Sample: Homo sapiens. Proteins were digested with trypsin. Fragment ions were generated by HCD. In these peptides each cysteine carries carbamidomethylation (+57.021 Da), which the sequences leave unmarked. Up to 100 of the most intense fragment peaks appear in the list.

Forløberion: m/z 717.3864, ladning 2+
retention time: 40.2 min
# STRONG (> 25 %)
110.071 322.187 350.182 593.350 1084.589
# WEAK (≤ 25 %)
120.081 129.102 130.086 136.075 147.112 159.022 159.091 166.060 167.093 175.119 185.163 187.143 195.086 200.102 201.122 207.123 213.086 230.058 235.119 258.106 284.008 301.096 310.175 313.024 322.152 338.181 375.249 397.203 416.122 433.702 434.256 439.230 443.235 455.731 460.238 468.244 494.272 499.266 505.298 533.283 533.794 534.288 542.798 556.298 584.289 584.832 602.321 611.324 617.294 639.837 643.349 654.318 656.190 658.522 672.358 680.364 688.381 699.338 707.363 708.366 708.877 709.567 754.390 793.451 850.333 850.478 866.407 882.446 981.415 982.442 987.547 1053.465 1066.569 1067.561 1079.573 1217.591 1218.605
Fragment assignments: 175.119 [y1], 338.181 [y2], 439.230 [y3], 680.364 [y5], 793.451 [y6], 850.478 [y7], 987.547 [y8], 494.272 [y8^2], 1084.589 [y9], 542.798 [y9^2], 611.324 [y10^2], 639.837 [y11^2], 350.182 [b3], 584.289 [b5], 754.390 [b7], 882.446 [b8], 1066.569 [y9-18], 1067.561 [y9-17], 533.794 [y9-18^2], 534.288 [y9-17^2], 602.321 [y10-18^2], 1079.573 [b10-17], 322.187 [a3], 556.298 [a5], 708.877 [parent-17^2], 167.093 [GH-28 internal], 195.086 [GH internal], 207.123 [HP-28 internal], 235.119 [HP internal], 533.283 [PHGLQ internal], 110.071 [H immonium], 136.075 [Y immonium]
Top hit: [+42.0106]-IGHPHGLQITYR
Confidence: 0.99
Chemical formula: C65H100N20O17
Theoretical neutral mass: 1432.7575 Da
Share of listed intensity explained: 68%
Protein's organism: Homo sapiens
Residues the ladder does not order: none